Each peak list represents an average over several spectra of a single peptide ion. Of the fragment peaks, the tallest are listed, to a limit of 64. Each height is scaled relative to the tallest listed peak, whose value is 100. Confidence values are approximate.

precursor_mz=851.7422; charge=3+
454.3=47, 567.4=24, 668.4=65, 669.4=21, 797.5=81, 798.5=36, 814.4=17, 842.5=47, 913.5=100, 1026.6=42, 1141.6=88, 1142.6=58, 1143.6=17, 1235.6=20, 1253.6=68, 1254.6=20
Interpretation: FVDEHTLALDC(cam)PDGSVETL(+6)TAEK
Estimated probability: 0.90
Molecular formula: C103[13C]6H171N27O41S
Explained intensity: 80%
Protein's organism: Escherichia coli
Order not fixed by the main ion series: F1-L7, C11-V16, L19-K23
Peak assignments:
b8	913.5
b10	1141.6
y7	797.5
y6	668.4
b10 iso1	1142.6
b7	842.5
b9	1026.6
y7 iso1	798.5
y5	567.4
y6 iso1	669.4
y12-17	1235.6
a7	814.4

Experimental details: The sample was prepared from Escherichia coli. Fragmentation was done with HCD. MS2 resolution: low (0.5 m/z tolerance).